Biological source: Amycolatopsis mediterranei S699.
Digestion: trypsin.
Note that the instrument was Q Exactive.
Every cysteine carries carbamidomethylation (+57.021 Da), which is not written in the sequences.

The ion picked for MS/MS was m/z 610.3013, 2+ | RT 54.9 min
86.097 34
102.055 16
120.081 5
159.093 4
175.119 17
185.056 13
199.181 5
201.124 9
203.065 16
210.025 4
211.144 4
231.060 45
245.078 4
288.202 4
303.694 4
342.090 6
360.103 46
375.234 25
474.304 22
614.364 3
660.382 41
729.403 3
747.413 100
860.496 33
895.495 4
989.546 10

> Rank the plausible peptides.
DDELSWVSLR (near certain)

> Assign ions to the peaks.
immonium L/I 86.097; immonium E 102.055; immonium W 159.093; y1 175.119; internal LS 201.124; a2 203.065; b2 231.060; internal DE 245.078; y2 288.202; b3-H2O 342.090; b3 360.103; y3 375.234; y4 474.304; y5 660.382; y6-H2O 729.403; y6 747.413; y7 860.496; y8 989.546

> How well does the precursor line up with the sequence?
m/z calculated: 610.3013. Resulting error: 0.0 ppm.

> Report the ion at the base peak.
mz=747.413; ion=y6; description=the last 6 residues (SWVSLR), charge 1+